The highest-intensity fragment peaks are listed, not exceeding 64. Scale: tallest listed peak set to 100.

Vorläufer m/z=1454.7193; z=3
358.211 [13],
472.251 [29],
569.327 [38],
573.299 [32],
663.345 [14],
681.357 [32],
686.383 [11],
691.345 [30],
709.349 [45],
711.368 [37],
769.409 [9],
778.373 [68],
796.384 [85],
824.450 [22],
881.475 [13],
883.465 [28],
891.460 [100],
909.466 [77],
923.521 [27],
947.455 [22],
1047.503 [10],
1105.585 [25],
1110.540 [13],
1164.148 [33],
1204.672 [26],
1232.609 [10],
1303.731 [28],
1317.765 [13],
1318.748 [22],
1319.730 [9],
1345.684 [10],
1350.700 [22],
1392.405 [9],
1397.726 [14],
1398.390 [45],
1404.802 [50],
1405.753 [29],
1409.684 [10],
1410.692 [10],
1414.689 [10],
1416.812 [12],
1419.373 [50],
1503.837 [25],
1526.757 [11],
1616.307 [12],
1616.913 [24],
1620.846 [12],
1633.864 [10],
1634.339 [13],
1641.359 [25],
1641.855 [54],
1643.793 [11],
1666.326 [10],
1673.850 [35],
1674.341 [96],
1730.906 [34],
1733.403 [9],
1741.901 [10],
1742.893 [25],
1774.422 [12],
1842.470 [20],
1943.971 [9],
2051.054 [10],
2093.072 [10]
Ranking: no reliable match
Measured neutral mass: 4361.136 Da

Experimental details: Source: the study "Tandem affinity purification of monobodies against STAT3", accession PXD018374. Taxon: Homo sapiens. Mass spectrometer: Q Exactive.